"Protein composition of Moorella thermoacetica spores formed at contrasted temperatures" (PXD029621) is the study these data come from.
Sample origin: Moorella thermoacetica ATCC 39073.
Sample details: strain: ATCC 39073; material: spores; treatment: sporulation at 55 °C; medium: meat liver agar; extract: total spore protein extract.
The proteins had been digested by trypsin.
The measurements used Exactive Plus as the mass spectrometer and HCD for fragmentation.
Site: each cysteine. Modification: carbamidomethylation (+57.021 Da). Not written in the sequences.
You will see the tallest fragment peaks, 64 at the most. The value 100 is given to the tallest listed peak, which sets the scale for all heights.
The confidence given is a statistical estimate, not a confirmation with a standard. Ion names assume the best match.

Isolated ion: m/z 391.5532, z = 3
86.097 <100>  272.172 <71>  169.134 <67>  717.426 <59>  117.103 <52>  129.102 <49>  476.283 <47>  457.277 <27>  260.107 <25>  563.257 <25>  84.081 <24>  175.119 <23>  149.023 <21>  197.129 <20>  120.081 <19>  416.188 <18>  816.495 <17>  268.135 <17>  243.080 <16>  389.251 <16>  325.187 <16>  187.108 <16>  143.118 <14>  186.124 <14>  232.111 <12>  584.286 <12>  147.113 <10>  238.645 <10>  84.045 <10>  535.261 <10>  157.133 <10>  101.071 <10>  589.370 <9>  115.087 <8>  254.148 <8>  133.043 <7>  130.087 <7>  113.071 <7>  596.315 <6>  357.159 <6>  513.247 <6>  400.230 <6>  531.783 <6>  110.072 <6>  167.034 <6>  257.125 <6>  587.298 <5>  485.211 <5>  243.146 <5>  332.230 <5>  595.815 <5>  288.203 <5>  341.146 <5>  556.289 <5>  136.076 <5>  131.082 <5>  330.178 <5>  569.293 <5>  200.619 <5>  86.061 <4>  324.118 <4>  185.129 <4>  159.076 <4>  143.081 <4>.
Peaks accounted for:
84.08 imm K-NH3
86.10 imm L/I
129.10 y1-H2O+
130.09 y1-NH3+
133.04 imm C(cam)
147.11 y1+
232.11 a2+
238.65 y5++
243.15 GGK internal
254.15 PVG internal
260.11 b2+
325.19 PVGA internal
330.18 SGGK internal
332.23 y3+
357.16 b3+
389.25 y4+
457.28 y10++
476.28 y5+
513.25 b5+
556.29 a6+
584.29 b6+
589.37 y6+
717.43 y8+
816.50 y9+
Possible peptides:
#1 VCPVGAISGGKK [0.99]
Modifications: only the fixed ones
Formula: C50H89N15O15S
Mass error: -0.5 ppm
Matched intensity: 47%
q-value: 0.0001
Measured neutral mass: 1171.638 Da
Stretches of unproven order: V1-C2, G10-K11